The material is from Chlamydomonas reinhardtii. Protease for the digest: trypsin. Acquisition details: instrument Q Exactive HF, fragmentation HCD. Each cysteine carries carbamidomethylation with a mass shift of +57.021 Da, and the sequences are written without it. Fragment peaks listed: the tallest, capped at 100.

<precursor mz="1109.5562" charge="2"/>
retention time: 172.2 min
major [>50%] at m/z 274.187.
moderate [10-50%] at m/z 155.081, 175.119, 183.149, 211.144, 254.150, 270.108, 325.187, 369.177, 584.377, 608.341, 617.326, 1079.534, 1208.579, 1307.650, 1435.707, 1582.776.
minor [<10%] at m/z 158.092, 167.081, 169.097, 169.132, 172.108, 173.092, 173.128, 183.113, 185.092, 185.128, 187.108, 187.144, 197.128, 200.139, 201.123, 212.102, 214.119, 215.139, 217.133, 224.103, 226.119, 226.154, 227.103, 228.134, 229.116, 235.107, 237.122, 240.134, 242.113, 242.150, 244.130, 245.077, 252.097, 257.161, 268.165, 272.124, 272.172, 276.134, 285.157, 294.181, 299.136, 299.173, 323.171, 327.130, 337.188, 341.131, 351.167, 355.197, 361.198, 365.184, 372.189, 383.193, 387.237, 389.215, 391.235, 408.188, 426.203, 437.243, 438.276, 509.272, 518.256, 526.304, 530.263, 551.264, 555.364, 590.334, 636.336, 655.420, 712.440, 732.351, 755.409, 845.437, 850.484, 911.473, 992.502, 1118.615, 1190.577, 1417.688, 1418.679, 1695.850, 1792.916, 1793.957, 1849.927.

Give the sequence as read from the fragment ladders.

From precursor m/z 1109.5562 and charge 2+, the neutral mass comes to 2217.098 Da.

y series, C-terminal residue first, counted from water plus a proton (19.018):
y1 175.119: +156.101 = R
y2 274.187: +99.068 = V
y3 389.215: +115.028 = D
y4 518.256: +129.041 = E
y5 617.326: +99.070 = V
y6 732.351: +115.025 = D
y7 845.437: +113.086 = L/I
y8 992.502: +147.065 = F
y9 1079.534: +87.032 = S
y10 1208.579: +129.045 = E
y11 1307.650: +99.071 = V
y12 1435.707: +128.057 = Q
y13 1582.776: +147.069 = F
y14 1695.850: +113.074 = L/I
y15 1792.916: +97.066 = P
y16 1849.927: +57.011 = G
Step from the final y ion to the whole peptide (MH+): 368.18 = a gap, left open

b ions, from the N-terminus, starting at a proton (1.007):
b2 155.081: +154.074 = a gap that fits G + P (order open)
b3 254.150: +99.069 = V
b4 369.177: +115.027 = D
b5 426.203: +57.026 = G
b7 636.336: +210.133 = a gap that fits L/I + P (order open)

So far the sequence reads (154.074 Da)VDGPLFQVESFLDVEDVR, with masses in place of the unread parts. Mass does not tell L from I, so L stands for either.

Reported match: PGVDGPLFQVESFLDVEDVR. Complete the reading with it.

PG accounts for the 154.074 gap (calc. 154.074).
The peptide's calculated mass is 2217.095 Da.

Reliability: near certain, 99%
Assigned peaks:
m/z 274.187: y(2)
m/z 155.081: b(2)
m/z 175.119: y(1)
m/z 369.177: b(4)
m/z 617.326: y(5)
m/z 1307.650: y(11)
m/z 1208.579: y(10)
m/z 1582.776: y(13)
m/z 1079.534: y(9)
m/z 608.341: a(7)
m/z 183.149: internal PL-CO
m/z 270.108: internal DGP
m/z 254.150: b(3)
m/z 1435.707: y(12)
m/z 211.144: internal PL
m/z 1418.679: y(12)-NH3
m/z 268.165: internal GPL
m/z 1849.927: y(16)
m/z 228.134: internal QV
m/z 389.215: y(3)
m/z 257.161: y(2)-NH3
m/z 158.092: y(1)-NH3
m/z 1792.916: y(15)
m/z 226.154: a(3)
m/z 201.123: internal VE-CO
m/z 732.351: y(6)
m/z 276.134: internal FQ
m/z 845.437: y(7)
m/z 992.502: y(8)
m/z 200.139: internal QV-CO
m/z 1417.688: y(12)-H2O
m/z 408.188: b(5)-H2O
m/z 518.256: y(4)
m/z 383.193: internal DGPL
m/z 426.203: b(5)
m/z 351.167: b(4)-H2O
m/z 636.336: b(7)
m/z 229.116: internal VE
m/z 1695.850: y(14)
m/z 1190.577: y(10)-H2O
m/z 245.077: internal ED
m/z 372.189: y(3)-NH3
m/z 235.107: internal SF
m/z 272.124: internal GVD